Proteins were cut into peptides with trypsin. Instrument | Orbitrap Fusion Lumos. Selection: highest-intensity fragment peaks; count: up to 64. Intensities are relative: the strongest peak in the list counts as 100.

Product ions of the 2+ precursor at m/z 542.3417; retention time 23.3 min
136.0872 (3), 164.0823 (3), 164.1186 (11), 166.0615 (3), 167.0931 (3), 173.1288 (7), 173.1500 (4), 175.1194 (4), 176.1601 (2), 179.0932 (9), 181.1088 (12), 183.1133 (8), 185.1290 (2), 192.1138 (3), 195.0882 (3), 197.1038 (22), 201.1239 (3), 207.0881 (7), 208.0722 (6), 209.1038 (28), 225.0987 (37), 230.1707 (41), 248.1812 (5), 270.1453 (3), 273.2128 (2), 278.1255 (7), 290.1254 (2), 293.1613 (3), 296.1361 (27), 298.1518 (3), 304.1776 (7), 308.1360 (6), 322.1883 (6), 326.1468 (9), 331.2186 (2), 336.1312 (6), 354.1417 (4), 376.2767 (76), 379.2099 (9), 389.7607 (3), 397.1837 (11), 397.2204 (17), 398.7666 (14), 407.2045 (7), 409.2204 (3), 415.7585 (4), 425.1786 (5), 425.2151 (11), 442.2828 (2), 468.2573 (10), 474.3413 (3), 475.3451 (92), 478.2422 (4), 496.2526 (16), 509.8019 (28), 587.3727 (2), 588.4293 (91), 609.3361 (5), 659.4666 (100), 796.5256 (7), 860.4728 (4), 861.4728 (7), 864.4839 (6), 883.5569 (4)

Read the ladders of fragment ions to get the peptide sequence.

The precursor appears at m/z 542.3417 with charge 2+; its neutral mass is 1082.669 Da.

y ions, from the C-terminus, starting at water plus a proton (19.018):
y1 376.2767: +357.2589 = K(+229.16)
y2 475.3451: +99.0684 = V
y3 588.4293: +113.0842 = L/I
y4 659.4666: +71.0373 = A
y5 796.5256: +137.0590 = H
y6 883.5569: +87.0313 = S
From the last y ion to the intact peptide (MH+): 200.12 = a gap that fits L/I + S, or T + V (order open)

With a proton (1.007) as the starting point, the b ladder from the N-terminus reads:
b2 201.1239: +200.1166 = a gap that fits L/I + S, or T + V (order open)
b4 425.2151: +224.0912 = a gap that fits H + S (order open)
b5 496.2526: +71.0375 = A
b6 609.3361: +113.0835 = L/I
Step from the final b ion to the whole peptide (MH+ - H2O): 456.33 = a gap that fits K(+229.16) + V (order open)

Result: (200.1166 Da)SHALVK[TMT6plex], incomplete where a mass is shown. I and L are not distinguished.

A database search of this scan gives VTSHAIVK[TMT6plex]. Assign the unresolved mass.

The gap of 200.1166 is VT, calculated 200.116.
Whole peptide: calculated 1082.665 Da, measured 1082.669.

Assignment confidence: 99%
Ion assignments: 173.13 is a2, 181.11 is internal HA-CO, 183.11 is b2-H2O, 185.13 is internal AI, 197.10 is internal SH-CO, 201.12 is b2, 207.09 is internal SH-H2O, 209.10 is internal HA, 225.10 is internal SH, 230.17 is whole tag, 270.15 is b3-H2O, 278.13 is internal SHA-H2O, 296.14 is internal SHA, 308.14 is internal TSH-H2O, 322.19 is internal HAI, 326.15 is internal TSH, 376.28 is y1, 397.18 is internal TSHA, 397.22 is a4, 398.77 is y5^2, 407.20 is b4-H2O, 409.22 is internal SHAI, 425.22 is b4, 442.28 is y6^2, 468.26 is a5, 475.35 is y2, 478.24 is b5-H2O, 496.25 is b5, 588.43 is y3, 609.34 is b6, 659.47 is y4, 796.53 is y5, 883.56 is y6